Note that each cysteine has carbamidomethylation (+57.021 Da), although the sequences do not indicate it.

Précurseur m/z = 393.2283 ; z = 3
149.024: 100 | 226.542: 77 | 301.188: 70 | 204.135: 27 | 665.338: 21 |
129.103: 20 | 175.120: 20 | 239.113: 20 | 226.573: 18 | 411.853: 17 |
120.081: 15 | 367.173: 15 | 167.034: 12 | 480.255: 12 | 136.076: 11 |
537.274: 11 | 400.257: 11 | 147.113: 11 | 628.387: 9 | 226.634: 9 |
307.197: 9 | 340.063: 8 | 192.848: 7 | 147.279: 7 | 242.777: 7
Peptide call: THQIGQIVPGK
Confidence in the match: confident
Modifications: none
Calculated mass: 1176.6615 Da
Mass error: +1.3 ppm
Cleavages seen: 9 of 10
Fragment assignments:
129.103  y1-H2O
147.113  y1
204.135  y2
239.113  b2
301.188  y3
367.173  b3
400.257  y4
480.255  b4
537.274  b5
665.338  b6

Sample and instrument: Experimental condition: material: tomb wall material. The protease used was trypsin. Acquisition: HCD on Orbitrap Exploris 480.